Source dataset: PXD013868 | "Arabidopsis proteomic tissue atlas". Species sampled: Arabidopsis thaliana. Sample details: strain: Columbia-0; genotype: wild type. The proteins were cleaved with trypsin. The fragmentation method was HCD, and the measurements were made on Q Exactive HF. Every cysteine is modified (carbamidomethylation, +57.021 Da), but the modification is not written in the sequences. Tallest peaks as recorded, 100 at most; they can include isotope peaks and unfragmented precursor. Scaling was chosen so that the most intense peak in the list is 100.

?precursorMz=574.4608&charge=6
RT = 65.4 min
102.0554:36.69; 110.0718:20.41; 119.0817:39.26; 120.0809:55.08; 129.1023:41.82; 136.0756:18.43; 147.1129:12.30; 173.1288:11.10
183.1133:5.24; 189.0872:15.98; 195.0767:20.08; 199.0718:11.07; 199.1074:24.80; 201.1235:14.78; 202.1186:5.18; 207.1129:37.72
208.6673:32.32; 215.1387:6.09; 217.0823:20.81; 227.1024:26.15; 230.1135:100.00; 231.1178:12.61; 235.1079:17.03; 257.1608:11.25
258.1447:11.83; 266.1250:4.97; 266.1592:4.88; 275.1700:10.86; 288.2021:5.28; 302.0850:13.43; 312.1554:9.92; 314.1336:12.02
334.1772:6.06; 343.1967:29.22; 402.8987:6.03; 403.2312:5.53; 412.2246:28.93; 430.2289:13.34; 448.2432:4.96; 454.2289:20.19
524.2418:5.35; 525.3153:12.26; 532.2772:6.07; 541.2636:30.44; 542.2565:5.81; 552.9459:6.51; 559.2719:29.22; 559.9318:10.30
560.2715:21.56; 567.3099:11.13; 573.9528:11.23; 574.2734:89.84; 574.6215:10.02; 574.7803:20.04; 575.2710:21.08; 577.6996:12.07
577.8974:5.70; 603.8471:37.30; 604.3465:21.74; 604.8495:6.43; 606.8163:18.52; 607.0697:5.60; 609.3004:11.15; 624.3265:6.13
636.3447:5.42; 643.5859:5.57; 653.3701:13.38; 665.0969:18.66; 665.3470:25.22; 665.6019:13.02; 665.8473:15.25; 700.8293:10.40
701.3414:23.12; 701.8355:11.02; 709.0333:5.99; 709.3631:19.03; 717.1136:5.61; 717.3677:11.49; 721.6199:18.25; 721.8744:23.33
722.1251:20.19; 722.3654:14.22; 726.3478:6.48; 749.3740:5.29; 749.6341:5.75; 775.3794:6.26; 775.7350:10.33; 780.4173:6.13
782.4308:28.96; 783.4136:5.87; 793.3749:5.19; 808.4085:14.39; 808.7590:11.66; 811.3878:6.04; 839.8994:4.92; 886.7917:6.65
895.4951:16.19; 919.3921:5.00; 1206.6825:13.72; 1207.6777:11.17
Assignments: y1 147.11; y2 275.17; y3 412.22; y4 525.32; y5 653.37; y7 895.50; y10 1206.68; y10(2+) 603.85; y10(3+) 402.90; y17(3+) 709.03; b2 230.11; b3 343.20; b4 430.23; b5 559.27; y1-18 129.10; y2-18 257.16; y2-17 258.14; y5-17 636.34; b5-18 541.26; a2 202.12; SEP internal 314.13; SFV internal 334.18; KHEE internal 524.24; PESFV internal 560.27; immonium E 102.06; immonium H 110.07; immonium F 120.08; b2 iso1 231.12; y10(3+) iso1 403.23; y10(2+) iso1 604.35; y10(2+) iso2 604.85; y10 iso1 1207.68
Assignment: TQISEPESFVAKHEEEEHKPTLLEQLHQK
Confidence: 0.90
Close rivals: nothing close
Calculated mass: 3440.7212 Da | Precursor mass error: -0.0 ppm | Bond coverage: 12 of 28 | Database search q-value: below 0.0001